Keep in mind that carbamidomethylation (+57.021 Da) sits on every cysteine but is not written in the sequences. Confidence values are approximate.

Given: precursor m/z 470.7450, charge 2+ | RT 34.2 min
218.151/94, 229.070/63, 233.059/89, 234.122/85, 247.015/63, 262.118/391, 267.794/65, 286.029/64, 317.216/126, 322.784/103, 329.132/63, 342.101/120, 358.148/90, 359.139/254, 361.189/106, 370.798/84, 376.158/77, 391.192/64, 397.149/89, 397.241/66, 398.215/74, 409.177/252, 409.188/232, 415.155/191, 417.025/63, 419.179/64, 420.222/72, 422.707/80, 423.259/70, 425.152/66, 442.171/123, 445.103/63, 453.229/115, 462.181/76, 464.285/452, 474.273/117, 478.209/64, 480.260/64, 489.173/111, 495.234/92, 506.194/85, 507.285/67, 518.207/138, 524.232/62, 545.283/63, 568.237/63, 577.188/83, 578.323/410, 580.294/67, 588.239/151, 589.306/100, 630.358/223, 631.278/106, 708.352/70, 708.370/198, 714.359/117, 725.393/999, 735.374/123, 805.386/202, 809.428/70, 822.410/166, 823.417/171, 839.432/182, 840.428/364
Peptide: TNFNFVAK
P(correct): 99%
PTMs: none
Calculated monoisotopic mass: 939.4814 Da
Bond coverage: 6 of 7
Protein: sn-1-specific diacylglycerol lipase ABHD11 (ABHD11, Q3SZ73)
Position in protein: 68-75
Precursor neutral mass: 939.475 Da
Fragment annotation:
725.39  y6
464.29  y4
578.32  y5
708.37  y6-NH3
839.43  y7
823.42  y7-NH3 iso1
822.41  y7-NH3
317.22  y3
218.15  y2
376.16  int(NFN)
420.22  y7(2+)

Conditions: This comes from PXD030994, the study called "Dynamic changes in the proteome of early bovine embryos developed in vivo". In terms of species, the sample is from Bos taurus. Proteins were proteolysed with trypsin. Which instrument? timsTOF Pro.